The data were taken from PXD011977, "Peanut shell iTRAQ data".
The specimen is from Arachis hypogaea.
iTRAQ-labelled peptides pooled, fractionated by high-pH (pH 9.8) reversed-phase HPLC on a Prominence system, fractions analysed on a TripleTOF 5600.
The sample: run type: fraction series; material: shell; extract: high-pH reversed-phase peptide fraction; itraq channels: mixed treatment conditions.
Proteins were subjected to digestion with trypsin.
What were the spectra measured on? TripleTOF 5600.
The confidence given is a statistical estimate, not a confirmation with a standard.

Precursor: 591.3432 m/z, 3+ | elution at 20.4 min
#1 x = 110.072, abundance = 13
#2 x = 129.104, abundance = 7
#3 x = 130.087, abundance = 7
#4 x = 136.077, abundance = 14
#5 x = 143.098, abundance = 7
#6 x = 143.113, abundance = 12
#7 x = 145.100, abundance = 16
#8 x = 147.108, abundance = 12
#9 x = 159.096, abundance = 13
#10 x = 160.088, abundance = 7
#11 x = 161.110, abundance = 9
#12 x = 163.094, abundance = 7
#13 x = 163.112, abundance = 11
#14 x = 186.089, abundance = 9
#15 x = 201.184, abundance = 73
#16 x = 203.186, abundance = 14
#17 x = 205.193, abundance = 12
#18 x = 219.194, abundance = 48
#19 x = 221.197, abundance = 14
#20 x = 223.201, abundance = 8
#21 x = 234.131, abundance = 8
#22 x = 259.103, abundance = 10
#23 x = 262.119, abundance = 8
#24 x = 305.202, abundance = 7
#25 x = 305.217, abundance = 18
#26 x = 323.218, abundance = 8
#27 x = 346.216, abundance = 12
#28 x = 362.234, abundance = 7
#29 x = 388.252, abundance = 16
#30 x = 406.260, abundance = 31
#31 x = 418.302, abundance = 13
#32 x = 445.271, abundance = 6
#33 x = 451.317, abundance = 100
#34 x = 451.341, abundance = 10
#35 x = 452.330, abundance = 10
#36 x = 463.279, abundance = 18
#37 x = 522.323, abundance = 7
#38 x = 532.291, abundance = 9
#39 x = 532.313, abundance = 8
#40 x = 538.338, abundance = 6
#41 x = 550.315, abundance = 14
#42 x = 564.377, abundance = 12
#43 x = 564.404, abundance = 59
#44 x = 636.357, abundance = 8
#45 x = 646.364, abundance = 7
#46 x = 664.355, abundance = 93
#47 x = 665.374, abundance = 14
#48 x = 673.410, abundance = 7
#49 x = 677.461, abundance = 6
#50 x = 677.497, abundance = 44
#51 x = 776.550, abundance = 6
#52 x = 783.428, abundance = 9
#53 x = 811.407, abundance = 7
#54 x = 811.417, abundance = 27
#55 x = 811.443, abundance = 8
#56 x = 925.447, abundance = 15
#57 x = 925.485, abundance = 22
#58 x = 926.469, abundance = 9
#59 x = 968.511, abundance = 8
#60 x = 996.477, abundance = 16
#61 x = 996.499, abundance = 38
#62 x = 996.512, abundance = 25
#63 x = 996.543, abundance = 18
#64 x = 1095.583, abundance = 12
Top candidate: [+304.2054]-TGSNFNAVILK[+304.2054] (99%)
Chemical formula: C66[13C]14H134N20[15N]2O22
Calculated monoisotopic mass: 1771.0453 Da
Precursor mass error: -21.2 ppm
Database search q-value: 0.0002
Stretches of unproven order: none
Explained peaks: 186.09 = internal NA, 259.10 = internal GSN, 262.12 = internal NF, 406.26 = b1+, 445.27 = b2-H2O+, 451.32 = y1+, 463.28 = b2+, 522.32 = a3+, 532.31 = b3-H2O+, 550.32 = b3+, 564.40 = y2+, 636.36 = a4+, 664.36 = b4+, 677.50 = y3+, 776.55 = y4+, 783.43 = a5+, 811.42 = b5+, 925.49 = b6+, 968.51 = a7+, 996.50 = b7+, 1095.58 = b8+